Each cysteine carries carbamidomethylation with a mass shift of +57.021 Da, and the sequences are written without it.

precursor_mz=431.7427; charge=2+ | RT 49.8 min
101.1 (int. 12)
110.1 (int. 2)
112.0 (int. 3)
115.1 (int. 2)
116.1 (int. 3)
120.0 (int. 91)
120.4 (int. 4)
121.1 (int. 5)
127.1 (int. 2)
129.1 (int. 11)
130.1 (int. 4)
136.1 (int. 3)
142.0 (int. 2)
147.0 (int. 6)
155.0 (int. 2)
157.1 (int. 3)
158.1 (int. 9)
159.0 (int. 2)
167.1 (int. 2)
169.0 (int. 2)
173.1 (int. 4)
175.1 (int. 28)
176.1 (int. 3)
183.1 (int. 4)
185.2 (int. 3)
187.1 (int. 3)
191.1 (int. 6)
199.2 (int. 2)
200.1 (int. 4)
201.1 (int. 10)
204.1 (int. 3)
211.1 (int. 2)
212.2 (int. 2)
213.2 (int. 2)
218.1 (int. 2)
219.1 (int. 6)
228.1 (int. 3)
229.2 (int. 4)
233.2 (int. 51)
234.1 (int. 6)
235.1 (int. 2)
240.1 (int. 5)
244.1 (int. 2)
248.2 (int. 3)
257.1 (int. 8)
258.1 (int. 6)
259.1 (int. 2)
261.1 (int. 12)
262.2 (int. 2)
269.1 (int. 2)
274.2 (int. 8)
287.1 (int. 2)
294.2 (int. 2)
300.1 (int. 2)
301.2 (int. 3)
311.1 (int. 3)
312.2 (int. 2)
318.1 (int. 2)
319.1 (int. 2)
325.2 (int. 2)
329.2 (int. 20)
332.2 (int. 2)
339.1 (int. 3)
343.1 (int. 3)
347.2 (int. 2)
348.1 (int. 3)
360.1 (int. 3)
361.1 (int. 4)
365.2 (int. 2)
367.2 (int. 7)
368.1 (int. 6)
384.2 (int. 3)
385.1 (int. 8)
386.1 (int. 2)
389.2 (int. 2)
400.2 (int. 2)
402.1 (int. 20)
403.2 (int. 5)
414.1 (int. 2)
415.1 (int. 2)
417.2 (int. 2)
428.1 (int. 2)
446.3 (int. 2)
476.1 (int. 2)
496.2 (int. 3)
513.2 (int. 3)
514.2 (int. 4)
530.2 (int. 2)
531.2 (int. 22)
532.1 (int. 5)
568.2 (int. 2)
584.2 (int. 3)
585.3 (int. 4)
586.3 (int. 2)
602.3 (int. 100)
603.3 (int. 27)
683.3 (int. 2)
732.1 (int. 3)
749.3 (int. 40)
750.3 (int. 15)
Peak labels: 120.0 imm. F | 157.1 y1-18 | 158.1 y1-17 | 175.1 y1 | 233.2 a2 | 261.1 b2 | 274.2 y2 | 384.2 y3-18 | 402.1 y3 | 403.2 y3+i | 513.2 y4-18 | 514.2 y4-17 | 531.2 y4 | 532.1 y4+i | 602.3 y5 | 603.3 y5+i | 749.3 y6 | 750.3 y6+i
Peptide matches:
1. LFAEQVR | 90%
Calculated mass: 861.4709 Da | Precursor error: -0.0 ppm | Share of listed intensity explained: 61% | Bond coverage: 6 of 6 | Precursor neutral mass: 861.471 Da | Stretches of unproven order: none

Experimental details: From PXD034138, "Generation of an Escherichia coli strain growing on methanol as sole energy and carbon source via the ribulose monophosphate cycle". The biological material was derived from Escherichia coli. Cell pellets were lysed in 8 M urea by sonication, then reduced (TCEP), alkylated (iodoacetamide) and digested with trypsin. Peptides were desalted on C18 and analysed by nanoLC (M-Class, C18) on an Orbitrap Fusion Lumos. The sample: material: cells. For digestion, trypsin was used. Tandem mass spectra were obtained on Orbitrap Fusion Lumos. The fragment scans are low resolution (about ±0.5 m/z).